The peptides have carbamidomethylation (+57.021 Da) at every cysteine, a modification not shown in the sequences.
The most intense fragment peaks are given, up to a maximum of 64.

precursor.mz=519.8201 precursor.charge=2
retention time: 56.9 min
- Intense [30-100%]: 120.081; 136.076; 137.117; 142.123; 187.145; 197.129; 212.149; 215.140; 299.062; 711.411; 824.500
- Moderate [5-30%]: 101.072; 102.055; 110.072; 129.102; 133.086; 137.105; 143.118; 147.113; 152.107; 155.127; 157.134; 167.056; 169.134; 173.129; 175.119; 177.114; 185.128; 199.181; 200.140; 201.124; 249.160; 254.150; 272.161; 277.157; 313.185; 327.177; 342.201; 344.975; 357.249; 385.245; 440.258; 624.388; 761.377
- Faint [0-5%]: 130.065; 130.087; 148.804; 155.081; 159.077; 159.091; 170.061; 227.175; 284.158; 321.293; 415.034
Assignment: LTLSALLDGK[Label:13C(6)15N(2)] (50%); LTLSALIDGK[Label:13C(6)15N(2)] (50%)
Observed mass: 1037.626 Da
Fragment assignments, assuming the first:
137.117	y1-H2O+
155.127	y1+
187.145	a2+
197.129	b2-H2O+
212.149	y2+
215.140	b2+
254.150	internal LSA-H2O
272.161	internal LSA
327.177	y3+
342.201	internal LLD
385.245	internal LSAL
440.258	y4+
624.388	y6+
711.411	y7+
824.500	y8+

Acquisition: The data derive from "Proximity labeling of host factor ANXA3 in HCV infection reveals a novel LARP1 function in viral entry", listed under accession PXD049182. Conditions of this sample: organism: Homo sapiens; hepatitis C virus; strain: Huh7.5; material: cell lysate streptavidin pull-down; extract: biotinylated proteins, streptavidin enrichment, in-gel trypsin digest. The digesting enzyme was trypsin. Instrument: Q Exactive (fragmentation by HCD).